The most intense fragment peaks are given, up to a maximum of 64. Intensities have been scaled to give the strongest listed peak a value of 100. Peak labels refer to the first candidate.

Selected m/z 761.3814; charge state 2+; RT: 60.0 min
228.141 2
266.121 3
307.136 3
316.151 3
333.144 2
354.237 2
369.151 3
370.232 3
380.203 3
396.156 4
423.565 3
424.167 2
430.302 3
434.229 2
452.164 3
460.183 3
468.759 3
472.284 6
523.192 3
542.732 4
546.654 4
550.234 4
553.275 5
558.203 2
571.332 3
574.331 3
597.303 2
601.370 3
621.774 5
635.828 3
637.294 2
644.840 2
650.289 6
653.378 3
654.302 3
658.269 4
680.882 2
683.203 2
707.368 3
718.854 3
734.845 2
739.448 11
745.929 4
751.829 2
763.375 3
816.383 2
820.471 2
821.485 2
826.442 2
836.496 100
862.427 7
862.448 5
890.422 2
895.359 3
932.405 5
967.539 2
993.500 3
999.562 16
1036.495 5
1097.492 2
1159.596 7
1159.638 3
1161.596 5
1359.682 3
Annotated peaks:
  472.284 y4+
  739.448 y7+
  370.232 y7++
  836.496 y8+
  999.562 y9+
  1159.596 y10+
  523.192 b4+
  635.828 y11-NH3++
Interpretation: YAQC(+57.02)YPPGIPSLR
Reliability: probable
Not ruled out: nothing close
PTMs: carbamidomethylation on C4; Elemental formula: C69H104N18O19S; Error: +2.4 ppm; Share of listed intensity explained: 46%; Cleavages seen: 5 of 12; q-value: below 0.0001; Precursor neutral mass: 1520.748 Da; Residues the ladder does not order: Y1-Q3, P7-I9, P10-R13

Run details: Enzyme used for proteolysis: trypsin. Mass spectrometer: timsTOF Pro.